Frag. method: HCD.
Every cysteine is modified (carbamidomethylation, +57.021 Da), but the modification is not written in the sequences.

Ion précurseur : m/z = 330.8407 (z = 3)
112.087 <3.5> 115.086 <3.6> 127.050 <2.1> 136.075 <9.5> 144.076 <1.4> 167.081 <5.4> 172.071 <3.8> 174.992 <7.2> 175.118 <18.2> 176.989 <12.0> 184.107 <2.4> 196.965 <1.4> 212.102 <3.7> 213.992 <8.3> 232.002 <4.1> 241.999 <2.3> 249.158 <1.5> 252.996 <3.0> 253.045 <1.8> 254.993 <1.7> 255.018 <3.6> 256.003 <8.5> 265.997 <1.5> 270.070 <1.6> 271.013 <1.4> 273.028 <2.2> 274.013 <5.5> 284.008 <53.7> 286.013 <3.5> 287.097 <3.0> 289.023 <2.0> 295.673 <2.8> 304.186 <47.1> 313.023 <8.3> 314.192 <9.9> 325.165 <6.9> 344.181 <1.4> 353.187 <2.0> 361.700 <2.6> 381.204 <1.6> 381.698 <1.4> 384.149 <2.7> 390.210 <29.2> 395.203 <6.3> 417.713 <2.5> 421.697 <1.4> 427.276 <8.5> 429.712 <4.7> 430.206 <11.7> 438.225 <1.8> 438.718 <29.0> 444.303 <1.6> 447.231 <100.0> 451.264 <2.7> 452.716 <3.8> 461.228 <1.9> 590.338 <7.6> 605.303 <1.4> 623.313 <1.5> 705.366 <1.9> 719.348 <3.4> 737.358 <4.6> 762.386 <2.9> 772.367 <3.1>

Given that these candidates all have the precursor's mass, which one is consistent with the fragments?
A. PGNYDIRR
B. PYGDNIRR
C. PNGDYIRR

Option C. The counts of b and y ions that match are 4 for A, 3 for B and 8 for C.

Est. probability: 0.99
Peaks accounted for: 112.087 = imm R-NH3; 136.075 = imm Y; 144.076 = int. NG-CO; 172.071 = int. NG; 175.118 = y1; 184.107 = a2; 212.102 = b2; 287.097 = int. NGD; 295.673 = y4-NH3(2+); 304.186 = y4(2+); 314.192 = y2-NH3; 325.165 = p-NH3(3+); 353.187 = y5-NH3(2+); 361.700 = y5(2+); 381.204 = y6-H2O(2+); 381.698 = y6-NH3(2+); 384.149 = b4; 390.210 = y6(2+); 427.276 = y3-NH3; 438.225 = y7-H2O(2+); 438.718 = y7-NH3(2+); 444.303 = y3; 447.231 = y7(2+); 590.338 = y4-NH3; 705.366 = y5-NH3; 762.386 = y6-NH3